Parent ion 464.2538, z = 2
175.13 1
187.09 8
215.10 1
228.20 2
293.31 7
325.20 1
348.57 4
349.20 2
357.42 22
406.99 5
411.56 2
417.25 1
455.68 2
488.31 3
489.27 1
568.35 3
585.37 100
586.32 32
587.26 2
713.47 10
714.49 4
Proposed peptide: DVKPANQR [99%]
PTMs: none
Precursor error: -0.4 ppm
Intensity explained: 94%
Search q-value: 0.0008
Precursor neutral mass: 926.493 Da
What each peak is: y1 at 175.13; a2 at 187.09; b2 at 215.10; y5 2+ at 293.31; b3-H2O at 325.20; y6 2+ at 357.42; y7 2+ at 406.99; y3 at 417.25; y4 at 488.31; y4 isotope at 489.27; y5-NH3 at 568.35; y5 at 585.37; y5 isotope at 586.32; y6 at 713.47; y6 isotope at 714.49

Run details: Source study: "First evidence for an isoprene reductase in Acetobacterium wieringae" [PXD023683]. Conditions of this sample: organism: enrichment culture (Acetobacterium wieringae and Comamonas sp.); material: cells; medium: H2/bicarbonate minimal medium; treatment: no isoprene; time: 10 days. Peptides were produced with trypsin as the protease. Peptides were fragmented with HCD and the spectra were recorded on Orbitrap Fusion Lumos. Fragment m/z values are accurate only to about 0.5.